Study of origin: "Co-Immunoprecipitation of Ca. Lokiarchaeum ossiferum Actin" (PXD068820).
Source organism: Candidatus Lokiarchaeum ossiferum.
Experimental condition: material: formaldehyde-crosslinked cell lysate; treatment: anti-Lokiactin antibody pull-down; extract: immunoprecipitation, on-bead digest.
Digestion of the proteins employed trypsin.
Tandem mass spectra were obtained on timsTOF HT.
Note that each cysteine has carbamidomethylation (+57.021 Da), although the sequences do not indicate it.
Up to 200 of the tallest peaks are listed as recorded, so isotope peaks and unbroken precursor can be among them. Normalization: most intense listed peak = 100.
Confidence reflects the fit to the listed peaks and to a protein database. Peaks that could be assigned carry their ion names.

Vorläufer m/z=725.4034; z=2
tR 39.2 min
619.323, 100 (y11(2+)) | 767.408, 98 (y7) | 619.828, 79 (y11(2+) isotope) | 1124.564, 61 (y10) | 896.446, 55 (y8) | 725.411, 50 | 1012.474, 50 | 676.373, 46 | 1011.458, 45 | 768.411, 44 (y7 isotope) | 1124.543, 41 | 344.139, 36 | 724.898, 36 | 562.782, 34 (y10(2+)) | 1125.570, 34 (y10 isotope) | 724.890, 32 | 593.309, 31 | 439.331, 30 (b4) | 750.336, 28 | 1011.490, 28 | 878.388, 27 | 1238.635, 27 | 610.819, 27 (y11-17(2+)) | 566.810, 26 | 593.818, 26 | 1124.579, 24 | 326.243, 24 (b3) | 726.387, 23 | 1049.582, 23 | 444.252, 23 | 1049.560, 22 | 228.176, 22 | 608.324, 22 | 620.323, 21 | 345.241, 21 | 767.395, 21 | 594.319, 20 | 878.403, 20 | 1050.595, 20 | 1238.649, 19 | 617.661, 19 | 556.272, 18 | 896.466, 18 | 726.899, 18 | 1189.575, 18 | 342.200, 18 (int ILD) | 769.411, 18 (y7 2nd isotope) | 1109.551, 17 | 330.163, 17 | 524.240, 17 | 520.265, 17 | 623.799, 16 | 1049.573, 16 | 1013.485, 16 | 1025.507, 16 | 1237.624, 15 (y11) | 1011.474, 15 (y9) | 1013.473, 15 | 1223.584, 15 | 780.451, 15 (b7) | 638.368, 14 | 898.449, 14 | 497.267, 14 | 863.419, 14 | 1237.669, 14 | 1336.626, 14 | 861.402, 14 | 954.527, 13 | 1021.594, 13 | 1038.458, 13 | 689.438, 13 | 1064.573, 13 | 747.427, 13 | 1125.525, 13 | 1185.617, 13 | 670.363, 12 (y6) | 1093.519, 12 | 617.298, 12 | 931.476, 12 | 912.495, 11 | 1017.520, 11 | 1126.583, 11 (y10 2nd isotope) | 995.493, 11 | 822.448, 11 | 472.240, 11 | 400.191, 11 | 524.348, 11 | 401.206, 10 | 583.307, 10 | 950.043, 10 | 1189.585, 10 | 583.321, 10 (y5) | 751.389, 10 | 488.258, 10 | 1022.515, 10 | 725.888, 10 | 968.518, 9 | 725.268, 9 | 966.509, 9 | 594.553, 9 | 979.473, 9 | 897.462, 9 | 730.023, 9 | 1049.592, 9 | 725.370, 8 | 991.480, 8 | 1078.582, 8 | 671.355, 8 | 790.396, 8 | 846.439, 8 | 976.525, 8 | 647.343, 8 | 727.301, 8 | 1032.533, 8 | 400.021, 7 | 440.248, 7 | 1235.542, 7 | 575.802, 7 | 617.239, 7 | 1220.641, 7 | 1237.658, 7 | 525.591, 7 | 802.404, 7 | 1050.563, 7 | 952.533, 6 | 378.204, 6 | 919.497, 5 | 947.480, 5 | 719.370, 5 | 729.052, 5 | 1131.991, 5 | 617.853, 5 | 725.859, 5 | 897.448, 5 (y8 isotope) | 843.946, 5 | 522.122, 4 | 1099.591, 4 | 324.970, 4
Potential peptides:
1. VLILDEPSAHLDK 0.99
Elemental formula: C65H108N16O21
Share of listed intensity explained: 29%
Bonds covered: 7 of 12
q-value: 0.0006
From protein: ABC transporter ATP-binding protein (NEF87_001202, A0ABY6HR97)
Residues: 168-180
Taxon: Candidatus Lokiarchaeum
Observed mass: 1448.792 Da
Order taken from the database: V1-L2, A9-K13